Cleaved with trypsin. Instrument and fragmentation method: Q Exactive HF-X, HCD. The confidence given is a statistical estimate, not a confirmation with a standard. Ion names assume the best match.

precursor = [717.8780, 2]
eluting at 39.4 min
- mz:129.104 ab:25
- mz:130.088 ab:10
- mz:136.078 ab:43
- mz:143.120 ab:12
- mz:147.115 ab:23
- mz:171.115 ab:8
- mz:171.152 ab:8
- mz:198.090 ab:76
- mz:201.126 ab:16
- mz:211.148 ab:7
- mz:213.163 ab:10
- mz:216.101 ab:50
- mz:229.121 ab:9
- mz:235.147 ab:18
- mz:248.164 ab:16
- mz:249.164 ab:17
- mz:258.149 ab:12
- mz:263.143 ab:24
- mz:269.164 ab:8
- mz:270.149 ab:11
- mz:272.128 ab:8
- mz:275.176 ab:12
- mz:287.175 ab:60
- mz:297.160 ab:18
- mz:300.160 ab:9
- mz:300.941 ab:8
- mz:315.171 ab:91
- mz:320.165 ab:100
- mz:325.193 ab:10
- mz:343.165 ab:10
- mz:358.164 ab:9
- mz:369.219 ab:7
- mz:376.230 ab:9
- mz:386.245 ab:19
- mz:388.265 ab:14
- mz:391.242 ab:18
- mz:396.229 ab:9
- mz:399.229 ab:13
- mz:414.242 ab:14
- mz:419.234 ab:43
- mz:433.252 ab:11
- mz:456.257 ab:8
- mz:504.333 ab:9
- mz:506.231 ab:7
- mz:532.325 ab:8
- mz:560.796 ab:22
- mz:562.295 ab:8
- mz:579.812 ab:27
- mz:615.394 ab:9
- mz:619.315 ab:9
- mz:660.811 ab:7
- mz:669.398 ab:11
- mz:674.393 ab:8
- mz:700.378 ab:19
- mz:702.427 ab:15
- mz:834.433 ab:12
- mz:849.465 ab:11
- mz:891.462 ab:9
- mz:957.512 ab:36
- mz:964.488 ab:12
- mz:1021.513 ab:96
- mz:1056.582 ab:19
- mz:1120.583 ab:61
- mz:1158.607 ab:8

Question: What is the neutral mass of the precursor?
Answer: 1433.741 Da, found by subtracting 1.00728 from the m/z and multiplying the difference by 2.

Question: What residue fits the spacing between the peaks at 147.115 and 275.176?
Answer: The gap comes to 128.061. The residue that fits is glutamine (Q), residue mass 128.059.

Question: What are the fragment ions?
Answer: y1 (147.115); y2 (275.176); y3 (388.265); y6 (615.394); y7 (702.427); y8 (849.465); y9 (964.488); y10 (1021.513); y11 (1120.583); y11 2+ (560.796); b3 (216.101); b4 (315.171); b5 (414.242); y1-H2O (129.104); y1-NH3 (130.088); y2-NH3 (258.149); y10-CH4SO (957.512); y11-CH4SO (1056.582); b3-H2O (198.090); b4-H2O (297.160); b5-H2O (396.229); a4 (287.175); a5 (386.245); int. AV-CO (143.120); int. AV (171.115); int. VGD (272.128)

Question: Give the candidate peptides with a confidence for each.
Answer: GSAVVGDM(ox)SGGLLQK
Match confidence: 99%